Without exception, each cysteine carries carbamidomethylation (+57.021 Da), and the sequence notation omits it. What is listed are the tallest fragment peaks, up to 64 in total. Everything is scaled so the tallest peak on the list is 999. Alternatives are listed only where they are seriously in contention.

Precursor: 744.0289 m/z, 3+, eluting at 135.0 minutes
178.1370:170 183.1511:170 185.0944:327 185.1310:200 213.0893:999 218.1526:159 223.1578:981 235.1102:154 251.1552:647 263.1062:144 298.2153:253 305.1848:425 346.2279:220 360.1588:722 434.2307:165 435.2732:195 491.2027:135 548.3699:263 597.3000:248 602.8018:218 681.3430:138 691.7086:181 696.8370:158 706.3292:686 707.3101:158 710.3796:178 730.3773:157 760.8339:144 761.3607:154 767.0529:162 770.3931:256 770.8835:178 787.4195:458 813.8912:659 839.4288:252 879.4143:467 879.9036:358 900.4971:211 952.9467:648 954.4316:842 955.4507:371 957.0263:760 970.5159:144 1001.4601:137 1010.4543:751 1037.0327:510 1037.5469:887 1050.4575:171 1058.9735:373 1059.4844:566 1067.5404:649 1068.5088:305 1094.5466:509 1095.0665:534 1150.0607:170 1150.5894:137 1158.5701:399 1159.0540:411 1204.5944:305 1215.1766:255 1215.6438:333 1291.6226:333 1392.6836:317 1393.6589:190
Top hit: IPDFMSFTSHIDELYESAK (99%)
Precursor error: +15.6 ppm; Bonds covered: 16 of 18; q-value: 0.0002; Protein match: Glutaminase kidney isoform, mitochondrial (GLS, O94925); Neutral mass: 2229.065 Da; Order not fixed by the main ion series: S6-F7, A18-K19
Explained peaks:
183.1511: a2
218.1526: y2
305.1848: y3
360.1588: internal PDF
434.2307: y4
491.2027: internal PDFM
597.3000: y5
602.8018: y10^2
696.8370: y12^2
706.3292: y18^3
710.3796: y6
760.8339: b13^2
761.3607: y13-H2O^2
813.8912: y14^2
839.4288: y7
879.4143: y15^2
952.9467: y16^2
954.4316: y8
1001.4601: y17-H2O^2
1010.4543: y17^2
1050.4575: y18-NH3^2
1058.9735: y18^2
1059.4844: y18^2 iso1
1067.5404: y9
1204.5944: y10
1291.6226: y11
1392.6836: y12

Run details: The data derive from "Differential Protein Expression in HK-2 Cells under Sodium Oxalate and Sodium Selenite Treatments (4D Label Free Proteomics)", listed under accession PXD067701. Species: Homo sapiens. Sample conditions: strain: HK-2; material: cells; treatment: sodium oxalate. Protease used: trypsin. Recorded with HCD fragmentation (instrument: Q Exactive).